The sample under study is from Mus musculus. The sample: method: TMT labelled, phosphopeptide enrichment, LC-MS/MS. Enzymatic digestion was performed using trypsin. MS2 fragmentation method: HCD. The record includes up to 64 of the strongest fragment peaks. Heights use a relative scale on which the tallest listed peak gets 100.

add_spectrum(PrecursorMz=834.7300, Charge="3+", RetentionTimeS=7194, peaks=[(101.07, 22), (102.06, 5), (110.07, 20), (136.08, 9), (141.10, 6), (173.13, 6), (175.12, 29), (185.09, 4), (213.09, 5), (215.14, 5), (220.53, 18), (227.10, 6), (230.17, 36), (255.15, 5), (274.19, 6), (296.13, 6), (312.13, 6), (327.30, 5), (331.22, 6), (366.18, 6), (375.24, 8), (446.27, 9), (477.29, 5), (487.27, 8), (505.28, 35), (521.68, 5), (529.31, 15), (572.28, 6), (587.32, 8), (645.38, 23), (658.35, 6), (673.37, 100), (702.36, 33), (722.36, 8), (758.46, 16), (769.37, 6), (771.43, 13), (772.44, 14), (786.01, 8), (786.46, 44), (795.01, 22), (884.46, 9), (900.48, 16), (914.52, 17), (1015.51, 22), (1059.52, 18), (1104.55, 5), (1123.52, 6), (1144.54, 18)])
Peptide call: (+229.16)-TSSPAIQNS(+79.97)VEDELEM(+15.99)ATVR
ID confidence: very high
Elemental formula: C97[13C]4H170N26[15N]O42PS | Share of listed intensity explained: 63% | Backbone bonds with an ion: 10 of 19 | Species: Mus musculus | Residues whose order the peaks leave open: P4-A5, N8-L14, E15-M16
Marked peaks: 673.37: b5; 786.46: b6; 230.17: tag ion; 505.28: b3; 175.12: y1; 645.38: a5; 1015.51: y9-CH4SO; 101.07: immonium Q; 914.52: b7; 900.48: y8-CH4SO; 758.46: a6; 529.31: y5-CH4SO; 771.43: y7-CH4SO; 446.27: y4; 722.36: y6; 487.27: b3-H2O; 375.24: y3; 658.35: y6-CH4SO; 331.22: b1; 274.19: y2; 477.29: a3; 102.06: immonium E